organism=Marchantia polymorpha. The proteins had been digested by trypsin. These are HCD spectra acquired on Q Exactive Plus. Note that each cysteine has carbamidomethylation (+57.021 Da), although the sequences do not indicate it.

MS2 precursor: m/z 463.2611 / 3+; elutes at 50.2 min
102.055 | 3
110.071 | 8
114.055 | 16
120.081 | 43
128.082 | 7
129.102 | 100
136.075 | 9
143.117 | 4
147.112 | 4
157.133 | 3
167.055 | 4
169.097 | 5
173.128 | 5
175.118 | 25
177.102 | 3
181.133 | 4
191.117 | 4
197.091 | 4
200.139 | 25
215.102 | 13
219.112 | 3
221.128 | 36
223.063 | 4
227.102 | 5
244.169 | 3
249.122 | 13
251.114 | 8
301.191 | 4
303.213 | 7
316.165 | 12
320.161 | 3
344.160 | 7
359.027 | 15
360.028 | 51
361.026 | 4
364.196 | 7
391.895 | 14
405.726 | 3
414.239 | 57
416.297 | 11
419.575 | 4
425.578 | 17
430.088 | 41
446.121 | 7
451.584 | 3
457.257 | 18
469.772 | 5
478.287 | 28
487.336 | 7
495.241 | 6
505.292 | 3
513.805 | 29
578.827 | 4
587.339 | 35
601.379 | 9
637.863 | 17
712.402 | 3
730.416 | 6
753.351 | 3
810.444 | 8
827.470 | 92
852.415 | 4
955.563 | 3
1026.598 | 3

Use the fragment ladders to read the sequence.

The 3+ precursor ion, m/z 463.2611, has neutral mass 1386.761 Da.

y-ion ladder, read starting at the C-terminus, from H2O plus a proton (19.018):
y1 175.118: +156.100 = R
y2 303.213: +128.095 = K
y3 416.297: +113.084 = L/I
y4 487.336: +71.039 = A
y5 601.379: +114.043 = N
y6 730.416: +129.037 = E
y7 827.470: +97.054 = P
y8 955.563: +128.093 = K
y9 1026.598: +71.035 = A
Last y ion to whole peptide (MH+): 361.17 = residues left unassigned

The b series is read from the N-terminus and starts from a proton (1.007):
b1 114.055: +113.048 = A with the terminal +42.01
b2 215.102: +101.047 = T

From b 215.102, y 1026.598 and the neutral mass: 147.08 = F

The spectrum matches (ac)-ATFAKPENALKR, whose calculated mass is 1386.762 Da. The masses do not tell L from I, so that choice is not read from the ladders.

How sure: almost certain
Identified fragments:
y7 827.470
y7++ 414.239
imm F 120.081
int(TF-CO) 221.128
y10++ 587.339
y9++ 513.805
y8++ 478.287
y3-NH3++ 200.139
y1 175.118
prec-H2O+++ 457.257
y11++ 637.863
y11+++ 425.578
b1 114.055
y10+++ 391.895
int(TF) 249.122
b2 215.102
y3 416.297
y5 601.379
y7-NH3 810.444
b3-H2O 344.160
y2 303.213
y4 487.336
y6 730.416
y8-NH3++ 469.772
int(PE) 227.102
int(FA-CO) 191.117
b2-H2O 197.091
y10-NH3++ 578.827
y5++ 301.191
y8 955.563
y9 1026.598
y7-NH3++ 405.726
y4++ 244.169
int(TFA) 320.161
y9-NH3++ 505.292
y6-H2O 712.402
int(FA) 219.112
imm E 102.055